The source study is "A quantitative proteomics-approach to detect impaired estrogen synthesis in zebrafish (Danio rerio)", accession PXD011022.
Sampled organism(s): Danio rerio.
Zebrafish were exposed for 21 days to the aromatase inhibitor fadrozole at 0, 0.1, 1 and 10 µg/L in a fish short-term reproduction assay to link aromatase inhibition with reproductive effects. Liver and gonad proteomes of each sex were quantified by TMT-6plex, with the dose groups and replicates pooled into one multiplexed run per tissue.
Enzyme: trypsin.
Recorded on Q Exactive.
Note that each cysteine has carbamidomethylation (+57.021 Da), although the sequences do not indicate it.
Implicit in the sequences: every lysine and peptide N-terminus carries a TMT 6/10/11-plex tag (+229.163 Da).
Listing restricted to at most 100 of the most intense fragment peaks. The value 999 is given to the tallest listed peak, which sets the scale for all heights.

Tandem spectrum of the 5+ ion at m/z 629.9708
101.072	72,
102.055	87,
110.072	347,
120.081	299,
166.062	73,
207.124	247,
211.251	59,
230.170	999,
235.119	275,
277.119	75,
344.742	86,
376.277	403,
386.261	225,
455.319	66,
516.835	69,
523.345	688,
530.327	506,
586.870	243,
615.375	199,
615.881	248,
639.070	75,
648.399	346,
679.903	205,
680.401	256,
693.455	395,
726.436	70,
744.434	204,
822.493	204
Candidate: KELTELGEQVKPHFEGIFK, probability 99%
Chemical formula: C135[13C]16H241N29[15N]4O38
Theoretical neutral mass: 3144.8358 Da
Cleavages seen: 10 of 18
Protein: Apolipoprotein A-Ib (apoa1b, A0A0R4IKF0)
Residues: 230-248
Stretches of unproven order: K1-E5, Q9-K11, P12-H13, G16-I17
Peaks accounted for: 101.07: immonium Q, 102.06: immonium E, 110.07: immonium H, 120.08: immonium F, 207.12: internal-PH-CO, 230.17: whole tag, 235.12: internal-PH, 277.12: internal-FE, 376.28: y1, 455.32: internal-KP, 523.35: y2, 530.33: b5++, 586.87: b6++, 615.38: b7++, 615.88: b7++ isotope, 648.40: b11+++, 679.90: b8++, 680.40: b8++ isotope, 693.46: y4, 726.44: b13+++, 822.49: y5